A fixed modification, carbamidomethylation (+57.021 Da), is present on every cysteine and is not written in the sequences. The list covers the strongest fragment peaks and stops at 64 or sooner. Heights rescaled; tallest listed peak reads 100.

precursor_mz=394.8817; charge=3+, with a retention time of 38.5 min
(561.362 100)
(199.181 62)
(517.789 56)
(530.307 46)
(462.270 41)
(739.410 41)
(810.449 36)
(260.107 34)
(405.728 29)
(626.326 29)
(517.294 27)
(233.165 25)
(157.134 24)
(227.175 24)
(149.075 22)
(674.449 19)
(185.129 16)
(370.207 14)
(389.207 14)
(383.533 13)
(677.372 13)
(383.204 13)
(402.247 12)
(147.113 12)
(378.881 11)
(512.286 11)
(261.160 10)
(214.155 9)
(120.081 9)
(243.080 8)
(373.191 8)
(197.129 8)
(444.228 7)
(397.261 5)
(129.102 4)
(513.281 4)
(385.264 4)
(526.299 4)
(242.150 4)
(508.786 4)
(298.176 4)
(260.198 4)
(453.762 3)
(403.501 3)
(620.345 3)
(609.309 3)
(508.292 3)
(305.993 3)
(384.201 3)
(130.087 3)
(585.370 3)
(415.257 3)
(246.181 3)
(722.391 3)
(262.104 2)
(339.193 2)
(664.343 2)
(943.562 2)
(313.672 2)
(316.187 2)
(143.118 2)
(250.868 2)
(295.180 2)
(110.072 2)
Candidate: MQIALNDHLK
ID confidence: 0.99
Modifications: none | Formula: C51H87N15O15S | Precursor mass error: +0.5 ppm | Taxon: Homo sapiens | Order not shown by the fragments: none
Annotation: y1 +K 147.113, y2 +L 260.198, y3 +H 397.261, y4 +D 512.286, y5 +N 626.326, y6 +L 739.410, y6^2 370.207, y7 +A 810.449, y7^2 405.728, y8^2 +I 462.270, y9^2 +Q 526.299, b2 +MQ 260.107, b3 +I 373.191, b4 +A 444.228, y1-18 129.102, y1-17 130.087, y6-17 722.391, y8-17^2 453.762, y9-18^2 517.294, y9-17^2 517.789, b2-17 243.080, parent-17^3 389.207, internal IA-28 157.134, internal IA 185.129, internal QI-28 214.155, internal QI 242.150, immonium H 110.072

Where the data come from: Sample source (organism): Homo sapiens. Fragment ions were generated by HCD.